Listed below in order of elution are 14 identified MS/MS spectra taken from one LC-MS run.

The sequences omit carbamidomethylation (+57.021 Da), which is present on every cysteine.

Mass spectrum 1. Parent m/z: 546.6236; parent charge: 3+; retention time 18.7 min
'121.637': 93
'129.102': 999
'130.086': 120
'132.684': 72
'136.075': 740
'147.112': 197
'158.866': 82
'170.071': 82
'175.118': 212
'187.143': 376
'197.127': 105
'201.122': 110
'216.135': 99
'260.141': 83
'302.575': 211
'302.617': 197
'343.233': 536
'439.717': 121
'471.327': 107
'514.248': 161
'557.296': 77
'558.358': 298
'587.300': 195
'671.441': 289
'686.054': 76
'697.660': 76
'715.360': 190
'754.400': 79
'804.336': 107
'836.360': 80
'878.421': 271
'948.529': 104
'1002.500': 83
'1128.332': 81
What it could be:
1. MKETAENYLSKPVK 0.90
Identified fragments: 129.102 [y1-H2O], 130.086 [y1-NH3], 136.075 [imm Y], 147.112 [y1], 260.141 [b2], 343.233 [y3], 471.327 [y4], 558.358 [y5], 671.441 [y6]

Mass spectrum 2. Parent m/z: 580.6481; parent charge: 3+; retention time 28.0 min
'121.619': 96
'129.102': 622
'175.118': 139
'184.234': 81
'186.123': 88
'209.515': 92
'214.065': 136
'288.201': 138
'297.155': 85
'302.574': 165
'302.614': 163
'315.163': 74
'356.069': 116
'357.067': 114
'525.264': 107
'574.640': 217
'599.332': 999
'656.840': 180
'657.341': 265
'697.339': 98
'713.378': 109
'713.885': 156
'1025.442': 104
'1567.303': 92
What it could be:
1. EGKIDPVIGREEEIR 0.90
Identified fragments: 175.118 [y1], 186.123 [internal-GK], 288.201 [y2], 297.155 [b3-H2O], 315.163 [b3], 525.264 [b5-H2O], 574.640 [prec-H2O 3+], 599.332 [y10 2+], 656.840 [y11 2+], 657.341 [y11 2+ M+1], 713.378 [y12 2+], 713.885 [y12 2+ M+1]

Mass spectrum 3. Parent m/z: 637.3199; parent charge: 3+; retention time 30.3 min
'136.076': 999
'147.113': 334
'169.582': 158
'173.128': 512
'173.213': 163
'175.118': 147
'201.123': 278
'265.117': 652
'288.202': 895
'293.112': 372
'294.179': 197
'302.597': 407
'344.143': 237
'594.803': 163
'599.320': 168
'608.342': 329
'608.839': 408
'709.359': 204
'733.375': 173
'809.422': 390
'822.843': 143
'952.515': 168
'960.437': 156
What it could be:
1. YESLSDPSKLDSGKDLR 0.90
Identified fragments: 136.076 [imm Y], 173.128 [internal-SL-CO], 175.118 [y1], 201.123 [internal-SL], 265.117 [a2], 288.202 [y2], 293.112 [b2], 608.342 [y11 2+], 608.839 [y11 2+ M+1], 709.359 [y13 2+], 809.422 [y15 2+]

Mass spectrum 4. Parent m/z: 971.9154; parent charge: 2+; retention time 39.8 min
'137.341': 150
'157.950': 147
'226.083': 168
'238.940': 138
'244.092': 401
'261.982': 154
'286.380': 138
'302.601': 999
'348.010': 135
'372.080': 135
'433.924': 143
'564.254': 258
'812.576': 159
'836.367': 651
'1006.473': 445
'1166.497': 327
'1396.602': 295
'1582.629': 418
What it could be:
1. SSSVGETECGIGNTCAWK 0.90
Identified fragments: 244.092 [b3-H2O], 564.254 [y4], 836.367 [y7], 1006.473 [y9], 1166.497 [y10], 1396.602 [y12], 1582.629 [y14]

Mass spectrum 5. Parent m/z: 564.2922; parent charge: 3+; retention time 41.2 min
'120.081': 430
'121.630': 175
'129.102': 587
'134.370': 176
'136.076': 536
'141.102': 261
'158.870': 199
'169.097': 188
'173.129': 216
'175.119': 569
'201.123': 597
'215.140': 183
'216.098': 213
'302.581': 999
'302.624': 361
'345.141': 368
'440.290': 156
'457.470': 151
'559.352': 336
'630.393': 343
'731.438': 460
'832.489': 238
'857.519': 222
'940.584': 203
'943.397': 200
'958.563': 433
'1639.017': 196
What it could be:
1. TNEIAGDGTTTATVLAR 0.90
Identified fragments: 175.119 [y1], 216.098 [b2], 345.141 [b3], 559.352 [y5], 630.393 [y6], 731.438 [y7], 832.489 [y8], 943.397 [b10-NH3]

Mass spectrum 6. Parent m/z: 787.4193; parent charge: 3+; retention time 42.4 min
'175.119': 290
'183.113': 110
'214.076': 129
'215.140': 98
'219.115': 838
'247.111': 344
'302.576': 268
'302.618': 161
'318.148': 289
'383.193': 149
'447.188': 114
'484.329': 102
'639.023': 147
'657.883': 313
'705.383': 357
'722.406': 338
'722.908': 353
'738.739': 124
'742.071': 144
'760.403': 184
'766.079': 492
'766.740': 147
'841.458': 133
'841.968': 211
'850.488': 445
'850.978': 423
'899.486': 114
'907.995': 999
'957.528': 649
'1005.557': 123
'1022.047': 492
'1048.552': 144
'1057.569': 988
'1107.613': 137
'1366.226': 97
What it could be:
1. M(+15.99)VAEVDQKEALASGQFRPLVR 0.90
Identified fragments: 175.119 [y1], 183.113 [b2-CH4SO], 219.115 [a2], 247.111 [b2], 318.148 [b3], 383.193 [b4-CH4SO], 447.188 [b4], 484.329 [y4], 657.883 [y12 2+], 705.383 [y19 3+], 722.406 [y13 2+], 722.908 [y13 2+ M+1], 766.079 [prec-CH4SO 3+], 841.968 [y15-NH3 2+], 850.488 [y15 2+], 899.486 [y16-NH3 2+], 907.995 [y16 2+], 957.528 [y17 2+], 1022.047 [y18 2+], 1048.552 [y19-H2O 2+], 1057.569 [y19 2+]

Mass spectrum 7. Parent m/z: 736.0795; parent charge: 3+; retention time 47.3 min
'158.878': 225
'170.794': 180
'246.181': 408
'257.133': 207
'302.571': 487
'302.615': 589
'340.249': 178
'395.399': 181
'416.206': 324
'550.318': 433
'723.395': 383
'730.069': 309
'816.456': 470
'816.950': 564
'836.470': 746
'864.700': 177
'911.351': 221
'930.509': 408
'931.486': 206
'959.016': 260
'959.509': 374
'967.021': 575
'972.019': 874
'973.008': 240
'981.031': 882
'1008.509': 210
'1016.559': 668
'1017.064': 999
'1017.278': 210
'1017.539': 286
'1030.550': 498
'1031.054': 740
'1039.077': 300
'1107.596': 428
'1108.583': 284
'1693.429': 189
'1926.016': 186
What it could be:
1. CVRPPIIVGDISRPAPMTVK 0.90
Identified fragments: 246.181 [y2], 257.133 [b4 2+], 416.206 [b3], 550.318 [y10 2+], 723.395 [b6], 730.069 [prec-H2O 3+], 816.456 [b15 2+], 836.470 [b7], 930.509 [b17 2+], 972.019 [b18-H2O 2+], 981.031 [b18 2+], 1030.550 [b19 2+], 1031.054 [b19 2+ M+1], 1107.596 [b10]

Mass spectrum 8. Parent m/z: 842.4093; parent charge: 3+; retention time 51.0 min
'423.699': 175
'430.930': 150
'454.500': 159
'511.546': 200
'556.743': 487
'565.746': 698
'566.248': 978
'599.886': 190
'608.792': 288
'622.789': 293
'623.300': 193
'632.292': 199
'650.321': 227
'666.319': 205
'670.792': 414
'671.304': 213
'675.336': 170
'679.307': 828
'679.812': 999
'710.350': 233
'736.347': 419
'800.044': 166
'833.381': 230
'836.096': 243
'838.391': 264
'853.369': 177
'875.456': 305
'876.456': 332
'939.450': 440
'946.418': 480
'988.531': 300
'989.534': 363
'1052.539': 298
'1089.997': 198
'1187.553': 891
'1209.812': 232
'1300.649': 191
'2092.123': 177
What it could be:
1. GHLDNISNNM(+15.99)LIGAINAENGEANK 0.90
Identified fragments: 556.743 [b10 2+], 632.292 [y6], 650.321 [b6], 833.381 [b8-H2O], 946.418 [y9], 1187.553 [y12], 1300.649 [y13]

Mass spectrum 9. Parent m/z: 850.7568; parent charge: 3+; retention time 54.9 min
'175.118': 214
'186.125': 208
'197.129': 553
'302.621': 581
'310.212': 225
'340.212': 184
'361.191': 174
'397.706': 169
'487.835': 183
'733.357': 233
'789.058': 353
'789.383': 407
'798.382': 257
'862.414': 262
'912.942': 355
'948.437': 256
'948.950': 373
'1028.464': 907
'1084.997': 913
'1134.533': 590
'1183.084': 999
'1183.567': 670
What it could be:
1. GKPVICATQMLESMTYNPRPTR 0.90
Identified fragments: 175.118 [y1], 186.125 [b2], 197.129 [internal-PV], 310.212 [internal-PVI], 789.383 [y13-H2O 2+], 798.382 [y13 2+], 862.414 [y14 2+], 912.942 [y15 2+], 1028.464 [y17 2+], 1084.997 [y18 2+], 1134.533 [y19 2+], 1183.084 [y20 2+]

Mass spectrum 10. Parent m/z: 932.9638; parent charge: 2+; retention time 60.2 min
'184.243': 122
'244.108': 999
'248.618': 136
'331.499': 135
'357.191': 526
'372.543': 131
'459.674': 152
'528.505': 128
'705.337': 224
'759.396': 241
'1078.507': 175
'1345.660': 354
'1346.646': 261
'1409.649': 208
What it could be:
1. GWIVPAYTM(+15.99)APNSNSLK 0.90
Identified fragments: 244.108 [b2], 357.191 [b3], 705.337 [y13 2+], 759.396 [y7], 1078.507 [y10], 1345.660 [y13-CH4SO], 1409.649 [y13]

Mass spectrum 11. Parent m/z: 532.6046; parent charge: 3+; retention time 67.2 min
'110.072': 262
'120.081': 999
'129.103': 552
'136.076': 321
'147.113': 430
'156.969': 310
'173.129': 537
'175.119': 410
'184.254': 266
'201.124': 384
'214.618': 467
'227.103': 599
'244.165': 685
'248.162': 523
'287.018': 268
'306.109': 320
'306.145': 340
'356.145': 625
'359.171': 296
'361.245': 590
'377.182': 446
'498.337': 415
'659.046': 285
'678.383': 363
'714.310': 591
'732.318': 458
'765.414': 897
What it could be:
1. QFTPEEVSSMVLTK 0.99
Identified fragments: 120.081 [imm F], 129.103 [y1-H2O], 147.113 [y1], 227.103 [internal-PE], 248.162 [y2], 306.109 [internal-SSM], 356.145 [internal-PEE], 359.171 [b3-H2O], 361.245 [y3], 377.182 [b3], 678.383 [y6], 714.310 [b6-H2O], 732.318 [b6], 765.414 [y7]

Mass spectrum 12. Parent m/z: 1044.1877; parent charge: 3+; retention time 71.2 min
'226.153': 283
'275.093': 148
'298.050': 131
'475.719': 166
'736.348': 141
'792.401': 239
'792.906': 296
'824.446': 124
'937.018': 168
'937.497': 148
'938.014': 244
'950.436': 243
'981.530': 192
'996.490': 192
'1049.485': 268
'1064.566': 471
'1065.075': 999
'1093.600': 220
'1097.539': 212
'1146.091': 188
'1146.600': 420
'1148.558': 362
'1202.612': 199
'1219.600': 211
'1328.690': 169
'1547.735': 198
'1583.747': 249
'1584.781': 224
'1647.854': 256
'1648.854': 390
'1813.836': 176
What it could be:
1. NAINHGEVDVVAVNDPFIETHYAAYMLK 0.90
Identified fragments: 475.719 [b9 2+], 736.348 [b7], 792.401 [y13 2+], 792.906 [y13 2+ M+1], 950.436 [b9], 996.490 [y8], 1049.485 [b10], 1097.539 [y9], 1148.558 [b11], 1219.600 [b12], 1547.735 [b15]

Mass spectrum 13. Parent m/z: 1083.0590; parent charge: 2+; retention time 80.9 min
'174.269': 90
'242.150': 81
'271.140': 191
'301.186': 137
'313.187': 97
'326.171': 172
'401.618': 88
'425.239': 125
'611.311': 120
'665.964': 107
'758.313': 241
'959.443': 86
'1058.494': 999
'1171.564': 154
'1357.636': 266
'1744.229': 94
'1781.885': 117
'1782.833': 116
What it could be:
1. AGAIAPLDVWIPAGNTGMEPGK 0.90
Identified fragments: 242.150 [internal-GAI], 301.186 [y3], 313.187 [b4], 326.171 [internal-PLD], 425.239 [internal-PLDV], 1058.494 [y11], 1171.564 [y12], 1357.636 [y13], 1781.885 [y17]

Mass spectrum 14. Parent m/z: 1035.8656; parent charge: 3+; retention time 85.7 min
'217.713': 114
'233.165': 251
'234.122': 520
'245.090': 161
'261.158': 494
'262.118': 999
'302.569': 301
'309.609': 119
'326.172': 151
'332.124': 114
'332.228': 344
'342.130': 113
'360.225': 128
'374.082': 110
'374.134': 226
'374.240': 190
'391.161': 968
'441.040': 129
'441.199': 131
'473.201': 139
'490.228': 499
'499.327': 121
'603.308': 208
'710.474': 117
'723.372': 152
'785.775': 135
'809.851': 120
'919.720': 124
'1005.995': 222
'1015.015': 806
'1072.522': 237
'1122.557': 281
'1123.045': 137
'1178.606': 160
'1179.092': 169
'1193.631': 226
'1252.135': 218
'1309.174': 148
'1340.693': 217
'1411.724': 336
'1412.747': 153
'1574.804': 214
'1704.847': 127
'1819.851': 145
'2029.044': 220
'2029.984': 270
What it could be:
1. NFEVLFLVDPIDEYAFTQLKEFDGKK 0.90
Identified fragments: 233.165 [internal-LF-CO], 234.122 [a2], 245.090 [b2-NH3], 261.158 [internal-LF], 262.118 [b2], 326.172 [internal-DPI], 332.228 [y3], 360.225 [internal-VLF], 374.134 [b3-NH3], 374.240 [internal-LFL], 391.161 [b3], 441.199 [internal-DPID], 473.201 [b4-NH3], 490.228 [b4], 603.308 [b5], 723.372 [y6], 1005.995 [y17-H2O 2+], 1015.015 [y17 2+], 1072.522 [y18 2+], 1178.606 [y20 2+], 1193.631 [y10], 1252.135 [y21 2+], 1574.804 [y13], 2029.044 [y17]

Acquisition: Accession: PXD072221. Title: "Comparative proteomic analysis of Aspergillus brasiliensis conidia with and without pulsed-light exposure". The biological material was derived from Aspergillus brasiliensis CBS 101740. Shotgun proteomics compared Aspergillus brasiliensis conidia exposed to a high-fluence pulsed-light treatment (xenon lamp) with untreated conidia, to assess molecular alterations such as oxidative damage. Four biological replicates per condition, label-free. Recorded for this sample: strain: CBS 101740; material: conidia; treatment: untreated control; dose: 0 J/cm2. Cleaved with trypsin. Mass spectrometer used: Q Exactive HF.